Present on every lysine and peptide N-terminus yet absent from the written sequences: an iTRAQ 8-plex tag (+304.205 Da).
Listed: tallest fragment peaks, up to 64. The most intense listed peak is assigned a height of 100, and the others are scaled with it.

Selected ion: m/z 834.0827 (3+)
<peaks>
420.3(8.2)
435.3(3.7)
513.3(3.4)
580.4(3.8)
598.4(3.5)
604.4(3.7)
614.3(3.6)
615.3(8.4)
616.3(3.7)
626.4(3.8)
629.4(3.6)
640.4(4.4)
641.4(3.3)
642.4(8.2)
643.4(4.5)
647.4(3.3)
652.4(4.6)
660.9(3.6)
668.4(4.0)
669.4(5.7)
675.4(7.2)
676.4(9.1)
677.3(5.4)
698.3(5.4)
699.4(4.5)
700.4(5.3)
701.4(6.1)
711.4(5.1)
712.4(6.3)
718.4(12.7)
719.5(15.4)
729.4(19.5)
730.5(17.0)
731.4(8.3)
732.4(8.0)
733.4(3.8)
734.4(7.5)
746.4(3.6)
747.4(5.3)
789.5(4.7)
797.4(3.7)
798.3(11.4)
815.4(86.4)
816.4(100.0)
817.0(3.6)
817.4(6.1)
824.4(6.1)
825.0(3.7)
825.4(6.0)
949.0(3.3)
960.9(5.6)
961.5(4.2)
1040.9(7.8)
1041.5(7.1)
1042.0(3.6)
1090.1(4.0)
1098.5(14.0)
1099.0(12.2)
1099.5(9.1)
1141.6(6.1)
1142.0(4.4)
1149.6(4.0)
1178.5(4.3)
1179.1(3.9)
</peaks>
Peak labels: 816.4 [b12-H2O 2+] | 718.4 [b4] | 676.4 [y8 2+] | 420.3 [b1] | 701.4 [b4-NH3] | 700.4 [b4-H2O] | 1149.6 [b8] | 580.4 [y2] | 604.4 [b3] | 949.0 [y13 2+]
Putative peptide: DAINQGMDEELERDEK
Certainty: 90%
PTMs: only the fixed ones
Formula: C89[13C]14H170N28[15N]2O39S
Explained intensity: 27%
Backbone bonds with an ion: 5 of 15
Species: Homo sapiens

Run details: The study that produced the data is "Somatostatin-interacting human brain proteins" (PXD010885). The sample originates from Homo sapiens. Recorded for this sample: material: brain frontal lobe extract; clinical group: non-dementia postmortem; extract: streptavidin affinity capture eluate with biotinylated somatostatin peptide baits; mixed baits: SST28, SST14, SST14Δ7–10 control. The digesting enzyme was trypsin. Measured on Orbitrap Fusion ETD (CID). MS2 resolution: low (0.5 m/z tolerance).